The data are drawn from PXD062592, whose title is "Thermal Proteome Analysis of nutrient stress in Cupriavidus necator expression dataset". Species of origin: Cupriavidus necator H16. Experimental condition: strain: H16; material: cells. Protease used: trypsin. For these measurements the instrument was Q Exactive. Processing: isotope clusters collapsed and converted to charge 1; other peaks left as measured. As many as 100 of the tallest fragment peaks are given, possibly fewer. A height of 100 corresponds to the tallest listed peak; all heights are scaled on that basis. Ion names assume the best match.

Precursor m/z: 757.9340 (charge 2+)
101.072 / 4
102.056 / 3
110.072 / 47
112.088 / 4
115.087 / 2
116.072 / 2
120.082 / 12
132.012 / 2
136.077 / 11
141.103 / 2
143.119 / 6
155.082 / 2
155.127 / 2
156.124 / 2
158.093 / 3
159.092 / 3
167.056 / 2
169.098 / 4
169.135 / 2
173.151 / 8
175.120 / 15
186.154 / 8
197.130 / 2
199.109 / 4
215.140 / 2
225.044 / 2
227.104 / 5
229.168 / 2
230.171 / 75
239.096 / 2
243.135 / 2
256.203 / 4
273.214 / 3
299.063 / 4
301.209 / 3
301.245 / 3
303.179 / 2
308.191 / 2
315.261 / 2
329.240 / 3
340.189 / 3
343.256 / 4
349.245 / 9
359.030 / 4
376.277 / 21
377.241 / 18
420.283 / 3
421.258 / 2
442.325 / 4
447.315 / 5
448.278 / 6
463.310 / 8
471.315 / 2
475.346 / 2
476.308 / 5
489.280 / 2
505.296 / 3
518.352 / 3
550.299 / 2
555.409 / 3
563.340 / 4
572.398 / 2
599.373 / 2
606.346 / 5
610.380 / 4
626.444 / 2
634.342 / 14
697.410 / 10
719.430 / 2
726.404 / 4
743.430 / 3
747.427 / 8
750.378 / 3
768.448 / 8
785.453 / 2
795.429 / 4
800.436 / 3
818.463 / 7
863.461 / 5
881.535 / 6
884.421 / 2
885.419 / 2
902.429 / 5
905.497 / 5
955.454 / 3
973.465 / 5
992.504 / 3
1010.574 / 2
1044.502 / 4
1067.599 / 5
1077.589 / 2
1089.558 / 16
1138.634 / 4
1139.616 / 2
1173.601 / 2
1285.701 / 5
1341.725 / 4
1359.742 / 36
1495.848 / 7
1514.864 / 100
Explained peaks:
376.277	y1
463.310	y2
610.380	y3
697.410	y4
768.448	y5
881.535	y6
1010.574	y7
1067.599	y8
1138.634	y9
377.241	b1
448.278	b2
505.296	b3
634.342	b4
747.427	b5
818.463	b6
905.497	b7
349.245	a1
420.283	a2
606.346	a4
719.430	a5
1514.864	precursor
102.056	immonium E
120.082	immonium F
230.171	whole tag
Plausible peptides:
1. [TMT6plex]-FAGELASFSK[TMT6plex] (confidence 99%)
Modified residues: a TMT 6/10/11-plex tag on the N-terminus and a TMT 6/10/11-plex tag on K10; Chemical formula: C65[13C]8H113N13[15N]2O19; Monoisotopic mass: 1513.8546 Da; Mass error: -0.8 ppm; Bond coverage: 9 of 9; Protein match: ABC transporter permease (H16_A3022, Q0K7C4); Taxon: Cupriavidus necator